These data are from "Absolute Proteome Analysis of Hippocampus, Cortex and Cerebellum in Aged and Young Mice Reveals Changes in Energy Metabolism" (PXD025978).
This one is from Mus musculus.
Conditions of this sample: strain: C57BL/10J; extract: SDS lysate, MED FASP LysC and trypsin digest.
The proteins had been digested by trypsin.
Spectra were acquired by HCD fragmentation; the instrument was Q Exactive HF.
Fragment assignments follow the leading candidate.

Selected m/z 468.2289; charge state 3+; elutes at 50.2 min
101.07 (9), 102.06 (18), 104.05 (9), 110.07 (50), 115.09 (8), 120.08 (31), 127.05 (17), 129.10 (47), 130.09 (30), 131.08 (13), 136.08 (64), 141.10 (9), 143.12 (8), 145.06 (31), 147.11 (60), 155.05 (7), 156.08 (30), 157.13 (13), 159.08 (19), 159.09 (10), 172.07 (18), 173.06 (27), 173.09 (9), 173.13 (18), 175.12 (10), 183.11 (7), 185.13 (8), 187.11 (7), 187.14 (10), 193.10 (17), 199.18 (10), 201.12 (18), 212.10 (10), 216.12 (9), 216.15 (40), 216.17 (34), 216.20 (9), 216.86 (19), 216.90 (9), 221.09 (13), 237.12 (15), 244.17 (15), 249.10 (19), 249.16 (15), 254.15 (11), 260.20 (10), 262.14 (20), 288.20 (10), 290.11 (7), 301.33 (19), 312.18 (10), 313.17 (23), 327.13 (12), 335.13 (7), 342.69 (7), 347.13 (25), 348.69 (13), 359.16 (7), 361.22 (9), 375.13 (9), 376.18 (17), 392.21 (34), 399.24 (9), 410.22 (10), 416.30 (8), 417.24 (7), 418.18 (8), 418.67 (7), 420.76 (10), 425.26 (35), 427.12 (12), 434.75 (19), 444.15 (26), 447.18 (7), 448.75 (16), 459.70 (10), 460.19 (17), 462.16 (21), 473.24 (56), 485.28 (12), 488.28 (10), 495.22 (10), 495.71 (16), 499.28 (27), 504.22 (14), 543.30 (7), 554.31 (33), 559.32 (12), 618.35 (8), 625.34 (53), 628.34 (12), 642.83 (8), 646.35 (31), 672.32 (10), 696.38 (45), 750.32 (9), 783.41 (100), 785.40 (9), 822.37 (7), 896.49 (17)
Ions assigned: 156.08 y1 +H | 312.18 y2 +R | 425.26 y3 +L | 554.31 y4 +E | 625.34 y5 +A | 313.17 y5^2+ | 696.38 y6 +A | 348.69 y6^2+ | 783.41 y7 +S | 392.21 y7^2+ | 896.49 y8 +I | 448.75 y8^2+ | 173.06 b2 +DG | 155.05 b2-H2O | 145.06 a2 | 335.13 int. NGY | 359.16 int. SAAE | 399.24 int. ELR | 102.06 imm E | 110.07 imm H | 136.08 imm Y
Proposed peptides:
  DGNGYISAAELRH (99%)
Molecular formula: C59H91N19O21 | Theoretical neutral mass: 1401.6637 Da | Precursor mass error: +0.8 ppm | Explained intensity: 34% | Measured neutral mass: 1401.665 Da | Cleavage: one end was not made by the enzyme | Order not fixed by the main ion series: D1-G2, N3-Y5